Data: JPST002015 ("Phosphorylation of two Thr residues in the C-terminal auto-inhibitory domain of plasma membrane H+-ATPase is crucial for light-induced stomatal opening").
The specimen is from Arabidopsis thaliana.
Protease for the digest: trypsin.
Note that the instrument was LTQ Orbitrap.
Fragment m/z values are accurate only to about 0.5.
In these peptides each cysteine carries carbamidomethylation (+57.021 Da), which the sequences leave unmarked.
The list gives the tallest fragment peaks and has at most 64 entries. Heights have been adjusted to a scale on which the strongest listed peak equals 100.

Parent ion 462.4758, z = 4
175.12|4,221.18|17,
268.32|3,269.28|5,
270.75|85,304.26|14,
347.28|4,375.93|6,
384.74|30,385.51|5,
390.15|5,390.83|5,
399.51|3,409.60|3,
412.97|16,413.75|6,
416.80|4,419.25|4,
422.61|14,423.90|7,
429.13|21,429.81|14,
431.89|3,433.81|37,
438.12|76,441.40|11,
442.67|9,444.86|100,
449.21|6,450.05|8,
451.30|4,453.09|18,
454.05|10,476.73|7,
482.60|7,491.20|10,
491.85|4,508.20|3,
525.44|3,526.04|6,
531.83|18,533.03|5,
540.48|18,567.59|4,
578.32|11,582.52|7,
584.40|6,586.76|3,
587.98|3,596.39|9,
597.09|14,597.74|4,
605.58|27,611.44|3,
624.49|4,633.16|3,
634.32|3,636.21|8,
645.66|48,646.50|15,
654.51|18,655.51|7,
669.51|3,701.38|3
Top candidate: QRPTVSKS(ph)DLDVHER
Match probability: 80%
Other candidates: QRPTVS(ph)KSDLDVHER, 15%
Interpreted peaks under the best match: 175.12 (y1+); 270.75 (y4++); 304.26 (y2+); 384.74 (y6++); 438.12 (precursor-H3PO4++++); 441.40 (y3+); 442.67 (y7++); 540.48 (y4+ or b9++); 582.52 (b5+); 597.09 (b10++); 605.58 (b11-H3PO4++); 645.66 (b11-H2O++); 654.51 (b11++); 669.51 (b6+)